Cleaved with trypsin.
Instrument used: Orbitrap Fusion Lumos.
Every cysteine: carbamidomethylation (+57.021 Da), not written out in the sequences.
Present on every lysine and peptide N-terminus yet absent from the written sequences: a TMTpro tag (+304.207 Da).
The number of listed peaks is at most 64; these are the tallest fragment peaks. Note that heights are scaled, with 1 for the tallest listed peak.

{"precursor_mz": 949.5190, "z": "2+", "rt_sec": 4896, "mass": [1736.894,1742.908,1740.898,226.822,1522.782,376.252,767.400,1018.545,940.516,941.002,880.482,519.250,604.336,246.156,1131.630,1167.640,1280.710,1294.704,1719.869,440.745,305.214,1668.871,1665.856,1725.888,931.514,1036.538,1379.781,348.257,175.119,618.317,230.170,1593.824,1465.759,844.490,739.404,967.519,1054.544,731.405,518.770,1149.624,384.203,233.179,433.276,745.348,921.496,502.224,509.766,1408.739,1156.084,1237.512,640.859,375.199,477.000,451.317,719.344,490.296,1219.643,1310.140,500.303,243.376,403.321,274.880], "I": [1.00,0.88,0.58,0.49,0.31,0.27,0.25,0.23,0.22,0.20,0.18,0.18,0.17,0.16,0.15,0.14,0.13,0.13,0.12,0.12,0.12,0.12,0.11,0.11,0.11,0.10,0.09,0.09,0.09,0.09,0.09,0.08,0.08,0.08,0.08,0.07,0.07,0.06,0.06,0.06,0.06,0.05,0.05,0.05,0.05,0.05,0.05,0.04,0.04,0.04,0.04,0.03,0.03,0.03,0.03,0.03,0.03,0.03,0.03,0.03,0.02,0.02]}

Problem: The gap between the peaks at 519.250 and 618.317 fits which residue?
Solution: The gap comes to 99.067. The residue that fits is valine (V), residue mass 99.068.

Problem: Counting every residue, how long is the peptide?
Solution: It has 16 residues.

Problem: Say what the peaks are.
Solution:
* 175.119 = y1
* 246.156 = y2
* 305.214 = cleaved tag
* 348.257 = a1
* 375.199 = y3
* 376.252 = b1
* 433.276 = b2
* 490.296 = b3
* 502.224 = y5-NH3
* 519.250 = y5
* 604.336 = b4
* 618.317 = y6
* 731.405 = y7
* 739.404 = a5
* 767.400 = b5
* 844.490 = y8
* 880.482 = b6
* 931.514 = y9
* 940.516 = precursor-H2O++
* 941.002 = precursor-NH3++
* 967.519 = b7
* 1018.545 = y10
* 1036.538 = b8-H2O
* 1054.544 = b8
* 1131.630 = y11
* 1149.624 = b9-H2O
* 1167.640 = b9
* 1280.710 = b10
* 1294.704 = y12
* 1379.781 = b11
* 1408.739 = y13
* 1465.759 = y14
* 1522.782 = y15

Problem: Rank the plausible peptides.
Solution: AGGNYLSSLLVGSEAR
Estimated confidence: 0.99

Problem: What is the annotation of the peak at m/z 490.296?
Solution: The ion b3 gives the peak at m/z 490.296; it corresponds to the first 3 residues (AGG), charge 1+.

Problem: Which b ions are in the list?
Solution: b1, b2, b3, b4, b5, b6, b7, b8, b9, b10 and b11.

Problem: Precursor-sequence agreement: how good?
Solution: Theoretical m/z = 949.5188, thus error = +0.2 ppm.

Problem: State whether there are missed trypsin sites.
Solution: No missed cleavages.